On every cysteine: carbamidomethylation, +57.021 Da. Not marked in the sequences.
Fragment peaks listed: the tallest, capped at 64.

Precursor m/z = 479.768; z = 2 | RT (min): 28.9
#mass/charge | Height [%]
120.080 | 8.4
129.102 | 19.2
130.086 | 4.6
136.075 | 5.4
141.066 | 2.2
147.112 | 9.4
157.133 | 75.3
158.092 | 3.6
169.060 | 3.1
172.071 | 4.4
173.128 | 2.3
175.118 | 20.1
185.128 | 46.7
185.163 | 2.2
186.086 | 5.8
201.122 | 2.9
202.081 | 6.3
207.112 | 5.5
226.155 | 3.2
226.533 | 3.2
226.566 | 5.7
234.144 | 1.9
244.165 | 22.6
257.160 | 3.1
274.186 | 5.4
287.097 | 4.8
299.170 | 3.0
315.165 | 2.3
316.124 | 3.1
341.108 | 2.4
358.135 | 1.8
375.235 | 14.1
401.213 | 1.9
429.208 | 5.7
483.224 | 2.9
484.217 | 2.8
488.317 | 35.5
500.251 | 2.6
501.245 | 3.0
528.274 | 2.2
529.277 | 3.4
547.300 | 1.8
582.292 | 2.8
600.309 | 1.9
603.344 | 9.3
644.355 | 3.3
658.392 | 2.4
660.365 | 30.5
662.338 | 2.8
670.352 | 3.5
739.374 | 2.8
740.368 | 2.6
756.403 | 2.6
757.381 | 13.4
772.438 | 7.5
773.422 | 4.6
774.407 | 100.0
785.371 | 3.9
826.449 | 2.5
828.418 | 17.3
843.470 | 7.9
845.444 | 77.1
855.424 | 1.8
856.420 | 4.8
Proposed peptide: IANGDLTVR (confident)
Formula: C40H71N13O14; Theoretical neutral mass: 957.5243 Da; Intensity explained: 71%; From protein: Methyl-accepting chemotaxis protein (Ferpe_0218, H9UA26); Taxon: Fervidobacterium pennivorans; Stretches of unproven order: none
Annotation: 157.13 a2, 158.09 y1-NH3, 172.07 int(NG), 173.13 int(TV-CO), 175.12 y1, 185.13 b2, 186.09 int(AN), 201.12 int(TV), 257.16 y2-NH3, 274.19 y2, 287.10 int(NGD), 299.17 b3, 358.14 int(ANGD), 375.24 y3, 488.32 y4, 603.34 y5, 660.37 y6, 756.40 y7-H2O, 757.38 y7-NH3, 774.41 y7, 828.42 y8-NH3, 845.44 y8

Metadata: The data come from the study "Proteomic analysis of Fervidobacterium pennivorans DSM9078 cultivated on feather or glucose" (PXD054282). The sample was sourced from Fervidobacterium pennivorans DSM 9078. Sample conditions: strain: DSM 9078; genome: CP003260. Proteins were cut into peptides with trypsin. The experiment used Orbitrap Exploris 480 as its mass spectrometer.